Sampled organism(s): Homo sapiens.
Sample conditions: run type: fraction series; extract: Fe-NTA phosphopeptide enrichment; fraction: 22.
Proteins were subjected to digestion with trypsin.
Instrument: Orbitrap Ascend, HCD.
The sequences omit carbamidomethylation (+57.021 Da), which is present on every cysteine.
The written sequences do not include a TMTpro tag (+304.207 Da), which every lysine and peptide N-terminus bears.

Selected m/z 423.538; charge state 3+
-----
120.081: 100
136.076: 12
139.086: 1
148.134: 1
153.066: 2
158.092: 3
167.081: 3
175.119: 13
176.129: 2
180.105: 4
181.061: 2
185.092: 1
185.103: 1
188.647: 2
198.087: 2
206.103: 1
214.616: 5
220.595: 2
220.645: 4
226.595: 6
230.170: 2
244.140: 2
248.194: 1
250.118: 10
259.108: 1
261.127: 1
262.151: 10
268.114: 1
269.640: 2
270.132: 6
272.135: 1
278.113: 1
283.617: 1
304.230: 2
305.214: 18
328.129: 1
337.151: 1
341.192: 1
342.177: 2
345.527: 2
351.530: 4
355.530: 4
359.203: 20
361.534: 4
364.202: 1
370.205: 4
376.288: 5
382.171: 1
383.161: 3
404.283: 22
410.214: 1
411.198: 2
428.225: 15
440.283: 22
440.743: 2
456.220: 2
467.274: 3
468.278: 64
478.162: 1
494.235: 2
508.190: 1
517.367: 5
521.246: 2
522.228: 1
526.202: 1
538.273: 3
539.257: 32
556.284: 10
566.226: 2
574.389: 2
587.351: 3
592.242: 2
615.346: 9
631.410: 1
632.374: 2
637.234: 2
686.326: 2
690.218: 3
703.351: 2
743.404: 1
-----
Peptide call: YFQS(+79.97)PSR - 0.99
Modifications: phosphorylation on S4
Theoretical neutral mass: 1267.5923 Da
Matched intensity: 65%
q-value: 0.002
Organism: Homo sapiens
Peak labels: imm F (120.081), imm Y (136.076), y1-NH3+ (158.092), int. PS-H2O (167.081), y1+ (175.119), y3++ (180.105), int. PS (185.092), y4-H3PO4++ (214.616), y2-H2O+ (244.140), y2+ (262.151), whole tag (305.214), y3-H2O+ (341.192), y3-NH3+ (342.177), y3+ (359.203), y4-H3PO4+ (428.225), a1+ (440.283), b1+ (468.278), y4-H2O+ (508.190), y4+ (526.202), y5-H3PO4+ (556.284), a2+ (587.351), b2+ (615.346), y5-NH3+ (637.234), y6-H3PO4+ (703.351), b3+ (743.404)